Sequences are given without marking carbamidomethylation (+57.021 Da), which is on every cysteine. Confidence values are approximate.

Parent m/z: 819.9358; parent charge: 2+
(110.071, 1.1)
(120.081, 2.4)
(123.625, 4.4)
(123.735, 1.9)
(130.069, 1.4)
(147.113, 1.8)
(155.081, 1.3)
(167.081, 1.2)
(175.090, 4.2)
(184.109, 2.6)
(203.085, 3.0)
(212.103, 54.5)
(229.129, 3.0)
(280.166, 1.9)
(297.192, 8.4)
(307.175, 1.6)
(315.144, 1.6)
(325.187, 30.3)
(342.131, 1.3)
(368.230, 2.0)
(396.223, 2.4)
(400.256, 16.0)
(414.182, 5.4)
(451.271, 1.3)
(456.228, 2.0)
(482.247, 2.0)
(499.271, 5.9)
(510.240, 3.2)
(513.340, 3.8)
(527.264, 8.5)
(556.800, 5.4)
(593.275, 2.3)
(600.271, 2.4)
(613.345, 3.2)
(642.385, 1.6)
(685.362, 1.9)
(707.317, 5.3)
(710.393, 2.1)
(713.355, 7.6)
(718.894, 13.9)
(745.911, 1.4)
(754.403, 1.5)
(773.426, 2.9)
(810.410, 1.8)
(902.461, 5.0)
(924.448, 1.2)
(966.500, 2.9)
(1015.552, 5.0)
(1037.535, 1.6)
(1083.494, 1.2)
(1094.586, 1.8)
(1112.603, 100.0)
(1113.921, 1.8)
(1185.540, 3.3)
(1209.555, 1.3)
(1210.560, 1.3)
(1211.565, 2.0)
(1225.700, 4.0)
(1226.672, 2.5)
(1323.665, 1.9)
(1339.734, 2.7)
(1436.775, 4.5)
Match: MAPNIPLEMELPGVK
Probability correct: 99%
Runners-up: nothing close
Modified residues: none
Molecular formula: C73H123N17O21S2
Calculated mass: 1637.8521 Da
Matched intensity: 82%
Protein's organism: Mus musculus
Fragment annotation: 147.113: y1; 400.256: y4; 513.340: y5; 642.385: y6; 773.426: y7; 902.461: y8; 1015.552: y9; 1112.603: y10; 556.800: y10++; 1225.700: y11; 613.345: y11++; 1339.734: y12; 1436.775: y13; 718.894: y13++; 754.403: y14++; 203.085: b2; 414.182: b4; 527.264: b5; 499.271: y9-H2O++; 1094.586: y10-H2O; 710.393: y13-NH3++; 745.911: y14-NH3++; 510.240: b5-NH3; 175.090: a2; 155.081: int PG; 184.109: int PN-CO; 212.103: int PN; 325.187: int PNI; 396.223: int APNI; 600.271: int PLEME; 713.355: int PLEMEL

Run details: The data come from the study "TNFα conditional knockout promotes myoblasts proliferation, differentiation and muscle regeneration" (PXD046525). The analysed material came from Mus musculus. Conditions of this sample: material: primary myoblasts; genotype: floxed control (Tnf flox); time: 2 days differentiation; extract: nuclear protein fraction. Enzymatic digestion was performed using trypsin. How were the spectra acquired? On Orbitrap Exploris 480, using HCD.